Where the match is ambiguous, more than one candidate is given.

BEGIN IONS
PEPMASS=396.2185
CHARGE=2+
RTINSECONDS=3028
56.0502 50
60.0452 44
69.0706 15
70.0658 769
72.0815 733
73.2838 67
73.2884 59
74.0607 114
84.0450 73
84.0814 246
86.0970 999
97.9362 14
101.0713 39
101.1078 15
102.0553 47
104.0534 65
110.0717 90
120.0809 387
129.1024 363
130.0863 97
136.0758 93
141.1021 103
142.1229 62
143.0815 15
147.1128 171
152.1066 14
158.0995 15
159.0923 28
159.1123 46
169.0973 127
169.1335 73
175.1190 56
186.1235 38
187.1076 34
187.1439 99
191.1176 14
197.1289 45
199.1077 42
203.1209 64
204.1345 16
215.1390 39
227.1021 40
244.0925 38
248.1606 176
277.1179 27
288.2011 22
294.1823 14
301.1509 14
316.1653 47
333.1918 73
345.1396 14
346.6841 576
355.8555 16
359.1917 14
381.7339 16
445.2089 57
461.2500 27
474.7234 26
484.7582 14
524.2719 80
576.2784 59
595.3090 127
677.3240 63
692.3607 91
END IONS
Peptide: VPAFETK [0.98]
Chemical formula: C37H58N8O11
Source protein: Elongation factor 1-gamma (NEMVEDRAFT_v1g178546, A7RIW1)
Position in protein: 54-60
Species: Nematostella vectensis
Observed mass: 790.422 Da
Residues whose order the peaks leave open: F4-E5
Fragment annotation: 147.1128 (y(1)), 248.1606 (y(2)), 524.2719 (y(4)), 595.3090 (y(5)), 692.3607 (y(6)), 346.6841 (y(6)²⁺), 197.1289 (b(2)), 129.1024 (y(1)-H2O), 130.0863 (y(1)-NH3), 359.1917 (y(3)-H2O), 169.1335 (a(2)), 141.1021 (int. PA-CO), 169.0973 (int. PA), 277.1179 (int. FE), 316.1653 (int. PAF), 445.2089 (int. PAFE), 70.0658 (imm. P), 72.0815 (imm. V), 74.0607 (imm. T), 84.0450 (imm. E-H2O), 84.0814 (imm. K-NH3), 101.1078 (imm. K), 102.0553 (imm. E), 120.0809 (imm. F)

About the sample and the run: Sample species: Nematostella vectensis. Enzyme used for proteolysis: trypsin. These are HCD spectra acquired on Q Exactive.